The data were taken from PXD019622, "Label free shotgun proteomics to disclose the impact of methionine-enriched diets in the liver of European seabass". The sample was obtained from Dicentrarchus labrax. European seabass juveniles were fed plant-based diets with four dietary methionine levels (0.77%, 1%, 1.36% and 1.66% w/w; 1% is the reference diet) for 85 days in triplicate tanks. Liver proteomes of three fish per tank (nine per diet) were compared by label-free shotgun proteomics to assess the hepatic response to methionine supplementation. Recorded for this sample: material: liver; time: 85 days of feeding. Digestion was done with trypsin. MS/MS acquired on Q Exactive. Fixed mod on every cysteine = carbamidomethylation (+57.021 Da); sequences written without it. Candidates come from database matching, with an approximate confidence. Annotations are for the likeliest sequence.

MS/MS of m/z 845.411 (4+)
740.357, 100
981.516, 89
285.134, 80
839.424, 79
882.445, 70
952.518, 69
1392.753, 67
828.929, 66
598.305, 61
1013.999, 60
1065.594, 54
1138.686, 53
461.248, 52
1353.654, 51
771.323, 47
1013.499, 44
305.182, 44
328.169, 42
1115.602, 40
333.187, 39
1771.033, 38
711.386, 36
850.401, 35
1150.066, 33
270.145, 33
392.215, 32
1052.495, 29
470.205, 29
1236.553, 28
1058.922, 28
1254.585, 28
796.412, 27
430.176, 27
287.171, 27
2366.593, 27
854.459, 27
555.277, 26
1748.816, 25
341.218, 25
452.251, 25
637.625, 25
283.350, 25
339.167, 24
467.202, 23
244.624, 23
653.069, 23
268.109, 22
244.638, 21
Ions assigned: b2+ at 285.134 | y3-H2O+ at 287.171 | y3+ at 305.182 | internal-PMV at 328.169 | y4+ at 392.215 | b8++ at 470.205 | y5+ at 555.277 | y7+ at 740.357 | b6+ at 771.323 | y8+ at 839.424 | y9+ at 952.518 | b9+ at 1052.495 | y10+ at 1065.594 | y13+ at 1392.753
Best candidate: FHDFHSPALEDADFDNKPMVLLVGQYSTGK [strong]
Calculated mass: 3377.6027 Da
Explained intensity: 37%
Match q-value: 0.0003
From protein: EH domain-containing protein 1 (ehd1a, A0A8C4GNZ1)
Residues: 45-74
Species: Dicentrarchus labrax
Measured neutral mass: 3377.615 Da
Order not shown by the fragments: F1-H2, D3-S6, P7-A8, E10-K17, P18-V20, G24-Q25, T28-K30